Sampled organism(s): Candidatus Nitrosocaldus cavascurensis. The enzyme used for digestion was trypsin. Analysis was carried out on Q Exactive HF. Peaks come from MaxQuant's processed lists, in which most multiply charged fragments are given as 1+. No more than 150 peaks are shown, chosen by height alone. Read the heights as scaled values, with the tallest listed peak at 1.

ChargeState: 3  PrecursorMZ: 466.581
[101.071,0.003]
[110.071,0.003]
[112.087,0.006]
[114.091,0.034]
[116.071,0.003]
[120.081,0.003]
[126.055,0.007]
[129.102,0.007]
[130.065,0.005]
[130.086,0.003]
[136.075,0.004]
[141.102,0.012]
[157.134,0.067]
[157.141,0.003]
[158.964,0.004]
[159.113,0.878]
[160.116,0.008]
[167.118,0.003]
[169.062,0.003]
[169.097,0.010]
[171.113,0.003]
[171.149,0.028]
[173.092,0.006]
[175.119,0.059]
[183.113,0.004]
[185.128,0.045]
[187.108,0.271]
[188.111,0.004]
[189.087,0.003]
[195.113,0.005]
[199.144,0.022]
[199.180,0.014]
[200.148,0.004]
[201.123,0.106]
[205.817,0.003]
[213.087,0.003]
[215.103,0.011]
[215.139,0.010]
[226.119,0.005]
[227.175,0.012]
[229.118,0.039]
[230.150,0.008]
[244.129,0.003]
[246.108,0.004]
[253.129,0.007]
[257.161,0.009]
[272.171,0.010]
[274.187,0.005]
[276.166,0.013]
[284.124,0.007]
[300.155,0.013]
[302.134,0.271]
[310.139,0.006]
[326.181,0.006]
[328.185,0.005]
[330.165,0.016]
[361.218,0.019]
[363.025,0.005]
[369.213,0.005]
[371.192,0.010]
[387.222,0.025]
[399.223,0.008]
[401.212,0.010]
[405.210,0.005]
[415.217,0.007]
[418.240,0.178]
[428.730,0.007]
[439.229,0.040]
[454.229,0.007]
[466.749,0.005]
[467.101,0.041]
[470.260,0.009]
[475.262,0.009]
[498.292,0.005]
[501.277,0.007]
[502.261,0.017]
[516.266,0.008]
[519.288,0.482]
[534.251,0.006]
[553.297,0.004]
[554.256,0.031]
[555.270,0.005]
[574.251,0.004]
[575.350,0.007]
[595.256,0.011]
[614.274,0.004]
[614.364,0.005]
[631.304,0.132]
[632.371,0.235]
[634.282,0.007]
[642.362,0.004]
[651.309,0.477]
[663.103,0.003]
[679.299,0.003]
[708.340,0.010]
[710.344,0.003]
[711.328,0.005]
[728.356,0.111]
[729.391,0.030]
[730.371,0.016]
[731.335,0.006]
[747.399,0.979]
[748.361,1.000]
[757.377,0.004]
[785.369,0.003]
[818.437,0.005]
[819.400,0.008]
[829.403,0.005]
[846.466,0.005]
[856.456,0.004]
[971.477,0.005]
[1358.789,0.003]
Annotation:
mz,ion
175.119,y1
276.166,y2
405.210,y3
534.251,y4
631.304,y5
728.356,y6
829.403,y7
971.477,y9
199.144,b2
498.292,b5
614.274,y5-NH3
710.344,y6-H2O
711.328,y6-NH3
846.466,b9-H2O
171.149,a2
112.087,imm. R-NH3
200.148,b2 isotope
Assignment: VVVEAATPPEETR - fairly high, 90%
Elemental formula: C60H100N16O22
Theoretical neutral mass: 1396.7198 Da
Explained intensity: 7%
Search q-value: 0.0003
Source protein: Cupredoxin (NCAV_1650, A0A2K5AT37)
Residues: 144-156
Measured neutral mass: 1396.721 Da